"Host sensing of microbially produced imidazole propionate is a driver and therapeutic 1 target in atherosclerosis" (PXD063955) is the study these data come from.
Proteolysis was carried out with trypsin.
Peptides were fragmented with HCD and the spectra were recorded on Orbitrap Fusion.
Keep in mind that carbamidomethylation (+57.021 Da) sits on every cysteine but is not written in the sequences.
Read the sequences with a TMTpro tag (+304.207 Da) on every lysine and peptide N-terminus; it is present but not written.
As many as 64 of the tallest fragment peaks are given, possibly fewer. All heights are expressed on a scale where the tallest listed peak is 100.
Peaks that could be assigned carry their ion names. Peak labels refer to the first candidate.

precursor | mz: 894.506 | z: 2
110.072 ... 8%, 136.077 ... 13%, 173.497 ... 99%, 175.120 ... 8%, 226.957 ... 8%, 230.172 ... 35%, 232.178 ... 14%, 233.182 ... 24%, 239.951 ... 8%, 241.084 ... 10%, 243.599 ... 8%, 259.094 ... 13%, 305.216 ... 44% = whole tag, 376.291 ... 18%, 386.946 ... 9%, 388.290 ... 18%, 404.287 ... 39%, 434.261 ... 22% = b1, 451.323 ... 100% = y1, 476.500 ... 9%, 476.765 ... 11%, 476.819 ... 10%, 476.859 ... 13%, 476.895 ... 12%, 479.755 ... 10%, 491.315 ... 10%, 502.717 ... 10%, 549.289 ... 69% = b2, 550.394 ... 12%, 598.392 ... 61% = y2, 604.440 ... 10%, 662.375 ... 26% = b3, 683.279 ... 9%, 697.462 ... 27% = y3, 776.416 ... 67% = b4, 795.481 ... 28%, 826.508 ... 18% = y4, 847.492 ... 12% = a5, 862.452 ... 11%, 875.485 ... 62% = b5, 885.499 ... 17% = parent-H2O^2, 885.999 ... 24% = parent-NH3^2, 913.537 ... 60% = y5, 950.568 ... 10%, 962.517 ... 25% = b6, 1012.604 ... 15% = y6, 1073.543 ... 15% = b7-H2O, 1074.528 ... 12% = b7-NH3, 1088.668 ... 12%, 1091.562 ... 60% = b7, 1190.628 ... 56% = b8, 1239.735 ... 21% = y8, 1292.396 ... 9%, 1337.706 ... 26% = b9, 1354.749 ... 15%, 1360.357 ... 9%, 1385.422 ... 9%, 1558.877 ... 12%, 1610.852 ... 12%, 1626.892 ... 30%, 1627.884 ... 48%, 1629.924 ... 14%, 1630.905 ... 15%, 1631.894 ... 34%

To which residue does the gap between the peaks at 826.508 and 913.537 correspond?
It works out to 87.029, which fits serine (S) (residue mass 87.032).

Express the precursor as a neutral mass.
M = (m/z − 1.00728) × 2 = 1786.997 Da.

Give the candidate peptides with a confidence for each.
EDLNVSEVFK, 99%

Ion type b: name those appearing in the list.
b1, b2, b3, b4, b5, b6, b7, b8 and b9.

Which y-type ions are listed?
y1, y2, y3, y4, y5, y6 and y8.